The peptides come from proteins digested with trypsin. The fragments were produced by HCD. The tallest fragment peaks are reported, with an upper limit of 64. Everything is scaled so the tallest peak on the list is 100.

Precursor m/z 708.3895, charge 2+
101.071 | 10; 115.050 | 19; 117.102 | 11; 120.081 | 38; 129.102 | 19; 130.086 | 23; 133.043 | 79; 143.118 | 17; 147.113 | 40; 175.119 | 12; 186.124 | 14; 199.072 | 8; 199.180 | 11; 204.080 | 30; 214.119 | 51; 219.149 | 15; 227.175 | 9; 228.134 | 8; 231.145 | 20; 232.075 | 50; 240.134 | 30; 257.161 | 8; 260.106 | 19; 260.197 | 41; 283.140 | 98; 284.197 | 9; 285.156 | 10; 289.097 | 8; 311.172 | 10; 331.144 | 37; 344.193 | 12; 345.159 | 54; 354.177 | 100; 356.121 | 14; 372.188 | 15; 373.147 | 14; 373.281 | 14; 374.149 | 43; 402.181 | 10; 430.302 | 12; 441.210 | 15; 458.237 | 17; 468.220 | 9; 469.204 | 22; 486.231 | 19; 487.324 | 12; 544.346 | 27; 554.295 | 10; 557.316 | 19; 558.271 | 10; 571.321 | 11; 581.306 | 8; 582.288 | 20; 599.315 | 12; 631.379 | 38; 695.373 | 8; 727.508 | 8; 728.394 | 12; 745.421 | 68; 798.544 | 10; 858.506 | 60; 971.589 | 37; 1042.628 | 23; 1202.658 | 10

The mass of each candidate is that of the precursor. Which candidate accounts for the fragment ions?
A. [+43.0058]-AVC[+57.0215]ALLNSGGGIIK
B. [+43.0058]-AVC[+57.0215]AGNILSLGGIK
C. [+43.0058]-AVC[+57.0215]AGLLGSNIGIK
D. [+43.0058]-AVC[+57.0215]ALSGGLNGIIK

[+43.0058]-AVC[+57.0215]ALLNSGGGIIK, option A.

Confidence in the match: 0.99
Annotation: b1 at 115.050, y1-H2O at 129.102, y1-NH3 at 130.086, imm(C(cam)) at 133.043, y1 at 147.113, a2 at 186.124, b2 at 214.119, int. GGI at 228.134, y2 at 260.197, int. GII at 284.197, int. GGGI at 285.156, int. VC[+57.0215]A at 331.144, int. C[+57.0215]AL at 345.159, int. LNSG at 372.188, y3 at 373.281, b3 at 374.149, y4 at 430.302, y5 at 487.324, y6 at 544.346, b5 at 558.271, y7 at 631.379, y8-NH3 at 728.394, y8 at 745.421, y9 at 858.506, y10 at 971.589, y11 at 1042.628, y12 at 1202.658